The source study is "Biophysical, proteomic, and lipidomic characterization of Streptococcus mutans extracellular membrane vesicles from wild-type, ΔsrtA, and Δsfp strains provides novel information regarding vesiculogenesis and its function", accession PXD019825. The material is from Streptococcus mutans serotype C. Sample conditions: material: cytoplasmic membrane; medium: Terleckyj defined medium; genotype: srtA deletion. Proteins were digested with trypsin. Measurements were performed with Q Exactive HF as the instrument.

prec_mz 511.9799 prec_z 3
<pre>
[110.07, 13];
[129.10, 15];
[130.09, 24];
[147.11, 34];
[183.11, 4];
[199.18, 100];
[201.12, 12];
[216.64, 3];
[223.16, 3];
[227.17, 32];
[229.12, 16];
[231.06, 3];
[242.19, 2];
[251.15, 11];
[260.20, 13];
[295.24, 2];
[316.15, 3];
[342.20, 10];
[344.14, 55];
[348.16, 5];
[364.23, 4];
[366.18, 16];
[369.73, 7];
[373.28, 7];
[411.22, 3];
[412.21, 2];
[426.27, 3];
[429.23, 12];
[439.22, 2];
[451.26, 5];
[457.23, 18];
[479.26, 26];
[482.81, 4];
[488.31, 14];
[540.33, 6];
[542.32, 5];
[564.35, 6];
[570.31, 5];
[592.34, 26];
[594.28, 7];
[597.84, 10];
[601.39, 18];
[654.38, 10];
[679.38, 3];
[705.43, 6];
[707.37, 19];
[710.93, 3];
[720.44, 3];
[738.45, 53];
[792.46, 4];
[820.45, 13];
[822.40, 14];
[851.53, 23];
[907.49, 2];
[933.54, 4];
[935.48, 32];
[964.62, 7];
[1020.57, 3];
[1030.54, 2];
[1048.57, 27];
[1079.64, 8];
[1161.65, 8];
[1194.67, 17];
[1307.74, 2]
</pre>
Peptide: ILLDDLIHLDIIK
Probability: 99%
Theoretical neutral mass: 1532.9178 Da
Backbone bonds with an ion: 12 of 12
Protein: Acetate kinase (ackA, Q8DS57)
Precursor neutral mass: 1532.918 Da
Order not shown by the fragments: none
Fragment matches: 199.18 is a2 | 344.14 is internal LDD | 738.45 is y6 | 147.11 is y1 | 227.17 is b2 | 479.26 is internal DLIH | 130.09 is y1-NH3 | 851.53 is y7 | 457.23 is internal LLDD | 601.39 is y5 | 1194.67 is y10 | 229.12 is internal LD | 366.18 is internal HLD | 129.10 is y1-H2O | 488.31 is y4 | 260.20 is y2 | 110.07 is imm H | 201.12 is internal LD-CO | 251.15 is internal IH | 342.20 is internal LLD | 597.84 is y10++ | 654.38 is y11++ | 1079.64 is y9 | 1161.65 is b10 | 373.28 is y3 | 369.73 is y6++ | 964.62 is y8 | 540.33 is y9++ | 570.31 is b5 | 542.32 is a5 | 364.23 is internal LIH | 933.54 is b8 | 482.81 is y8++ | 223.16 is internal IH-CO | 426.27 is y7++ | 710.93 is y12++ | 231.06 is internal DD | 720.44 is y6-H2O | 1307.74 is y11 | 242.19 is y2-H2O